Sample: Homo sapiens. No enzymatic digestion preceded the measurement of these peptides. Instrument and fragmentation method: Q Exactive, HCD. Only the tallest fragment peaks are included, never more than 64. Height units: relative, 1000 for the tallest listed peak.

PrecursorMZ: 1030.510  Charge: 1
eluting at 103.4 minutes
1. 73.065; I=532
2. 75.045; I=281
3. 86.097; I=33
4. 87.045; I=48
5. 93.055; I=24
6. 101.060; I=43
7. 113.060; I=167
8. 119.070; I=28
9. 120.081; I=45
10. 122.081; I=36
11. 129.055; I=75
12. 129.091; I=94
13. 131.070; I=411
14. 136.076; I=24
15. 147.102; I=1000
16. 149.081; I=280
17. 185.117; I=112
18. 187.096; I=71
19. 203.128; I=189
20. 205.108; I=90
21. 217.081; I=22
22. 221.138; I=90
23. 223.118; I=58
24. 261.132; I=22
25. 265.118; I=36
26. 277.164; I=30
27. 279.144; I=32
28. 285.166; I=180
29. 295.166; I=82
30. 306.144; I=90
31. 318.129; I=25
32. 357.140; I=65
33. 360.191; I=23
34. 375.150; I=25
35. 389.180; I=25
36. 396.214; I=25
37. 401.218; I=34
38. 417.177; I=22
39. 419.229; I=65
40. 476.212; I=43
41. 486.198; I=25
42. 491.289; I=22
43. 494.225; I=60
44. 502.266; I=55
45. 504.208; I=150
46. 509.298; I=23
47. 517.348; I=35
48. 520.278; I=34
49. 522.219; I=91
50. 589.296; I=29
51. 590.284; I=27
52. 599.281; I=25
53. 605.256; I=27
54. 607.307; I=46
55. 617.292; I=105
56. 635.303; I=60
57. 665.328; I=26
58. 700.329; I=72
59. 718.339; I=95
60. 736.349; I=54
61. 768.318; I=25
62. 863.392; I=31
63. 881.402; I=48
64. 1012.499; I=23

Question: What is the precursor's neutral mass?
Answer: Multiplying (m/z − 1.00728) by 1 gives a neutral mass of 1029.503 Da.

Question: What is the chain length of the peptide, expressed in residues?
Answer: Length: 9 residues.

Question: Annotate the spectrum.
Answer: 86.097 is Imm-L/I | 120.081 is Imm-F | 136.076 is Imm-Y | 217.081 is b2 | 295.166 is y2 | 318.129 is b3 | 357.140 is b4-18 | 375.150 is b4 | 396.214 is y3 | 491.289 is y4-18 | 494.225 is a5 | 504.208 is b5-18 | 509.298 is y4 | 522.219 is b5 | 607.307 is a6 | 617.292 is b6-18 | 635.303 is b6 | 718.339 is b7-18 | 736.349 is b7 | 881.402 is b8-18 | 1012.499 is parent-18

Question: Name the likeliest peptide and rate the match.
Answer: SETGFLTYL
Match confidence: 99%

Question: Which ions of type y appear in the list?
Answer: y2, y3 and y4.

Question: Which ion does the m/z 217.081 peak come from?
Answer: m/z 217.081 is assigned as b2, that is, the first 2 residues (SE), charge 1+.

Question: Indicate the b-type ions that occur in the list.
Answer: b2, b3, b4, b5, b6 and b7.

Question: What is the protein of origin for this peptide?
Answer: WD repeat-containing protein 46 (WDR46, O15213), residues 294 to 302.